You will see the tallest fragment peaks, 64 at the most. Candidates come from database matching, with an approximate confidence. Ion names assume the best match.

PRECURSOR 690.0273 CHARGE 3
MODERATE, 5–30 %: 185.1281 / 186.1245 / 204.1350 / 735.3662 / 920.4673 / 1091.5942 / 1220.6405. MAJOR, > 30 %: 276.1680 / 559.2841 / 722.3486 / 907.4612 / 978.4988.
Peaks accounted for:
* 559.2841 = y5
* 978.4988 = y9
* 907.4612 = y8
* 722.3486 = y6
* 276.1680 = y2
* 1091.5942 = y10
* 735.3662 = b7
* 1220.6405 = y11
* 185.1281 = internal LA
* 186.1245 = internal GK
Peptide candidates:
  KTYDAGVIELAGKYPGETR (confidence 90%)
Chemical formula: C92H146N24O30; Theoretical neutral mass: 2067.0637 Da; Precursor error: -1.7 ppm; Share of listed intensity explained: 93%; Cleavages seen: 8 of 18; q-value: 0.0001; Measured neutral mass: 2067.060 Da; Residues the ladder does not order: K1-V7, G12-K13, P15-E17, T18-R19

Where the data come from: Organism: Caenorhabditis elegans. The sample: material: whole animals, neuronal proteins labelled by TurboID; genotype: pkc-1(nj3) loss of function; pan-neuronal TurboID; time: young adult; extract: streptavidin-enriched proteins, total peptides. Enzyme used for proteolysis: trypsin. The mass spectrometer used was Q Exactive HF, with HCD as the fragmentation method.